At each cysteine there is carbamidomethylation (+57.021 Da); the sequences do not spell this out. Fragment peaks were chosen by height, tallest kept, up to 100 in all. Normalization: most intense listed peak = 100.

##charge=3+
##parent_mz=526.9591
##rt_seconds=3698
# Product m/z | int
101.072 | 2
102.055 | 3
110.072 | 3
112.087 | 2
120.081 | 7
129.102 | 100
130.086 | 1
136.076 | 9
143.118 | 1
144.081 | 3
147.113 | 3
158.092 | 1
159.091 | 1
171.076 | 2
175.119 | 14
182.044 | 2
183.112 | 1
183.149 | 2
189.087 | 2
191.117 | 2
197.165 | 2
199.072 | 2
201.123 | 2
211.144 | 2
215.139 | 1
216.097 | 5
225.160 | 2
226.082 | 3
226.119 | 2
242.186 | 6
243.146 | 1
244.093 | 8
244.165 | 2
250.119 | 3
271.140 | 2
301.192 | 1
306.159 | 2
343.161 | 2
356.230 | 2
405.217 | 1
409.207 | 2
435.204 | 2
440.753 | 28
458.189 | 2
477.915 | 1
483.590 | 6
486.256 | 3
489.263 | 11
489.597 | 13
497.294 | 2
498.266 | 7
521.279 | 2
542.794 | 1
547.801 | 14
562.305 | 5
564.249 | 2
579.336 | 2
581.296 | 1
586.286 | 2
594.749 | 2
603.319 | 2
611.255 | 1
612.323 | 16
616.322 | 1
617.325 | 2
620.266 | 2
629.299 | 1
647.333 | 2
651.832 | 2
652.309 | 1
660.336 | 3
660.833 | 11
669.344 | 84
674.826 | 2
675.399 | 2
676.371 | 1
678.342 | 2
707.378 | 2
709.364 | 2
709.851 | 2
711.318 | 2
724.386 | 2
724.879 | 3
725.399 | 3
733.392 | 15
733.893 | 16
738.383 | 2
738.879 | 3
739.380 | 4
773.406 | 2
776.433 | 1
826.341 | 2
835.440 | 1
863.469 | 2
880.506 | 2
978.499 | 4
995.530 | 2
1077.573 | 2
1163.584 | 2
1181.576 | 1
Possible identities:
1. IKNEVDSTLTFRR | confident
Modified residues: none
Precursor mass error: +1.8 ppm
Explained intensity: 56%
Bond coverage: 8 of 12
Organism: Mus musculus
Precursor neutral mass: 1577.855 Da
Order not fixed by the main ion series: S7-L9, T10-R12
Annotation: {"immonium E": 102.055, "immonium R-NH3": 112.087, "immonium F": 120.081, "y1-NH3": 158.092, "int(ST-H2O)": 171.076, "y1": 175.119, "int(ST)": 189.087, "int(TL)": 215.139, "int(NE-CO)": 216.097, "b2-NH3": 225.160, "int(NE-H2O)": 226.082, "b2": 242.186, "int(KN)": 243.146, "int(NE)": 244.093, "int(NEV)": 343.161, "b3": 356.230, "y7++": 440.753, "int(NEVD)": 458.189, "y8-H2O++": 489.263, "y8++": 498.266, "precursor-NH3+++": 521.279, "y9++": 547.801, "y4-NH3": 562.305, "y4": 579.336, "y10-H2O++": 603.319, "y10++": 612.323, "y11-H2O++": 660.336, "y11-NH3++": 660.833, "y11++": 669.344, "y5-NH3": 675.399, "y12-H2O++": 724.386, "y12-NH3++": 724.879, "y12++": 733.392, "y12++ M+1": 733.893, "y7-NH3": 863.469, "y7": 880.506, "y8-NH3": 978.499, "y8": 995.530, "y9-NH3": 1077.573}

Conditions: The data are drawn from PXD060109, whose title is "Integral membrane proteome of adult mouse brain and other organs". The sample was sourced from Mus musculus. The protease used was trypsin.